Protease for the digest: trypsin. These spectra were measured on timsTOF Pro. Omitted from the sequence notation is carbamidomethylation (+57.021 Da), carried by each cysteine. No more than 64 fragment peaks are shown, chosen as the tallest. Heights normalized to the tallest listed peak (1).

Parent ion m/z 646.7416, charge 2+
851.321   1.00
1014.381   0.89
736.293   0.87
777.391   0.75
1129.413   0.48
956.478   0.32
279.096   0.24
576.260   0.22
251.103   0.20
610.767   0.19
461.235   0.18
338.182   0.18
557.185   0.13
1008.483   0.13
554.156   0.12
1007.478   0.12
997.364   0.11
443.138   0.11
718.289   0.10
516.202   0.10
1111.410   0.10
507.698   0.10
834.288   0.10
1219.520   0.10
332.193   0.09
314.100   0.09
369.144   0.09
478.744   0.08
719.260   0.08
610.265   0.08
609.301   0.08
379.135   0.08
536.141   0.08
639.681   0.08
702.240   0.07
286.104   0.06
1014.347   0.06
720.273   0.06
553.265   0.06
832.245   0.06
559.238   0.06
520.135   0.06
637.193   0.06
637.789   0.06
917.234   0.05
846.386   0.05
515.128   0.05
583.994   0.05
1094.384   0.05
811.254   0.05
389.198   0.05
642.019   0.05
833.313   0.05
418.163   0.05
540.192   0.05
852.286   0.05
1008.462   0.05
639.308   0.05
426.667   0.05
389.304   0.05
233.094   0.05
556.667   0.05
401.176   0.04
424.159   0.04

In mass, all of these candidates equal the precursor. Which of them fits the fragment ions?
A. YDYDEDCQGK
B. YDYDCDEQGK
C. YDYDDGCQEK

Candidate B, YDYDCDEQGK. The b and y ion matches total 8 for A, 11 for B and 7 for C.

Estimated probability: 0.99
Fragment ions: [(332.193, "y3"), (461.235, "y4"), (576.260, "y5"), (736.293, "y6"), (851.321, "y7"), (1014.381, "y8"), (507.698, "y8++"), (1129.413, "y9"), (279.096, "b2"), (557.185, "b4"), (832.245, "b6"), (559.238, "y5-NH3"), (718.289, "y6-H2O"), (719.260, "y6-NH3"), (833.313, "y7-H2O"), (834.288, "y7-NH3"), (997.364, "y8-NH3"), (1111.410, "y9-H2O"), (251.103, "a2"), (520.135, "int(DCDE)"), (554.156, "int(DYDC)")]